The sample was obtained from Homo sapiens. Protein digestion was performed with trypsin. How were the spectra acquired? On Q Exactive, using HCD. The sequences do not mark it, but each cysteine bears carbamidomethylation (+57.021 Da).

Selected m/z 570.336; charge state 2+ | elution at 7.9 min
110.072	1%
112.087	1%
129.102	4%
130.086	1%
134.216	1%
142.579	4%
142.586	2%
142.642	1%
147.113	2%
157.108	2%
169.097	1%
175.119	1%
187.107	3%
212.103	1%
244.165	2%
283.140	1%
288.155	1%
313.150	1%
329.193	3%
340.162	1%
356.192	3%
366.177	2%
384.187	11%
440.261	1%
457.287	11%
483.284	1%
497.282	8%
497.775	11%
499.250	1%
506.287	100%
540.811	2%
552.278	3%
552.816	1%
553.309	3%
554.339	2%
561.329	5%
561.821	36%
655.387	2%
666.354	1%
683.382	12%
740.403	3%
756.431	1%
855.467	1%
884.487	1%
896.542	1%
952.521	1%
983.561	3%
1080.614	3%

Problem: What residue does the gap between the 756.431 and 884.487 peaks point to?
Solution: The spacing of 128.056 matches glutamine (Q), whose residue mass is 128.059.

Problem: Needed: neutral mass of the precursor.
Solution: That works out to 1138.657 Da: (m/z − 1.00728) × 2.

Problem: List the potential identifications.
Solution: RVQGLEGPRK - confident, 99%

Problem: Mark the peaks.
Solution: 147.113 = y1, 457.287 = y4, 756.431 = y7, 884.487 = y8, 983.561 = y9, 554.339 = b5, 683.382 = b6, 740.403 = b7, 497.282 = b9 2+, 129.102 = y1-H2O, 130.086 = y1-NH3, 440.261 = y4-NH3, 666.354 = b6-NH3, 655.387 = a6, 561.329 = prec-H2O 2+, 561.821 = prec-NH3 2+, 112.087 = R-NH3 immonium

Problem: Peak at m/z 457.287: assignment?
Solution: The m/z 457.287 peak is y4, meaning the last 4 residues (GPRK), charge 1+.

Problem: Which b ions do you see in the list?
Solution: b5, b6, b7 and b9.